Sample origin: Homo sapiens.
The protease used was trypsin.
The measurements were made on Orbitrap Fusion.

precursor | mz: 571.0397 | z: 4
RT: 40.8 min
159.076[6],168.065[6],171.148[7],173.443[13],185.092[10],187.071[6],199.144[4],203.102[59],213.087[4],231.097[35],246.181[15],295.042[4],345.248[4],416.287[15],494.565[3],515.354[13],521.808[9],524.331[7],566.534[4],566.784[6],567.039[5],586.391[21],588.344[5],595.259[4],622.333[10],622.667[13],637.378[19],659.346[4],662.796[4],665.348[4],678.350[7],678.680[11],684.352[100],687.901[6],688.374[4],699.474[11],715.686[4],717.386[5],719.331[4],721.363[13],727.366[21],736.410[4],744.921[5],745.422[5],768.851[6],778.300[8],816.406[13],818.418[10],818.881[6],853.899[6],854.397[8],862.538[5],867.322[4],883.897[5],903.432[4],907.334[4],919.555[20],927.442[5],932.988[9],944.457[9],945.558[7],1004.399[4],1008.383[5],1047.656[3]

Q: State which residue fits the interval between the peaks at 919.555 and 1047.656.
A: A residue mass of 128.095, that of lysine (K), matches the observed gap of 128.101.

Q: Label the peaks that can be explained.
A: 246.181: y_2+, 345.248: y_3+, 416.287: y_4+, 515.354: y_5+, 586.391: y_6+, 699.474: y_7+, 862.538: y_8+, 919.555: y_9+, 1047.656: y_10+, 524.331: y_10++, 637.378: y_12++, 687.901: y_13++, 744.921: y_14++, 932.988: y_17++, 622.333: y_17+++, 665.348: y_18+++, 684.352: y_19+++, 727.366: y_20+++, 231.097: b_2+, 1008.383: b_9+, 883.897: b_16++, 736.410: y_14-NH3++, 213.087: b_2-H2O+, 203.102: a_2+, 566.534: parent-H2O++++, 566.784: parent-NH3++++, 159.076: EG-CO internal, 171.148: VV-CO internal, 187.071: EG internal, 199.144: VV internal, 567.039: parent-NH3++++ 13C, 622.667: y_17+++ 13C, 745.422: y_14++ 13C

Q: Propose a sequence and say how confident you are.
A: TEGESC[Carboxymethyl]KNTPEKGYLAVAVVK, very high

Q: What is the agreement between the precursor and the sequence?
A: Theoretical m/z 571.0400; mass error -0.5 ppm.